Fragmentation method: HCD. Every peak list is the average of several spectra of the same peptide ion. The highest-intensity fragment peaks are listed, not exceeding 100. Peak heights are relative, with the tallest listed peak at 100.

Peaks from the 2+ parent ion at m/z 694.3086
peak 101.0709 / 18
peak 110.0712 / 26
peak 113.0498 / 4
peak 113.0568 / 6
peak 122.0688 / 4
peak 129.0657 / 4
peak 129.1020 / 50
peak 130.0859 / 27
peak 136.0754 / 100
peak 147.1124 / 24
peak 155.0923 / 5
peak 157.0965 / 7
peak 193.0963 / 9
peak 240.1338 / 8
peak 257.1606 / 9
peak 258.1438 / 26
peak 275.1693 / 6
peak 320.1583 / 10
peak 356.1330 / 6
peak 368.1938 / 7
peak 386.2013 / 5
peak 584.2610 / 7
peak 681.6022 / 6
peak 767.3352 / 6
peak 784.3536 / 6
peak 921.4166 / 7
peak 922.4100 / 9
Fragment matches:
136.0754  imm Y
129.1020  a2
130.0859  y1-NH3
258.1438  y2-NH3
110.0712  imm H
147.1124  y1
101.0709  imm Q
320.1583  b3
257.1606  y2-H2O
157.0965  b2
921.4166  y6
356.1330  H[Oxidation]W[Oxidation] internal
275.1693  y2
386.2013  y3-NH3
Best match: VGYM[Oxidation]H[Oxidation]W[Oxidation]YQQK
Probability: 99%
Elemental formula: C63H86N16O18S | Calculated mass: 1386.6027 Da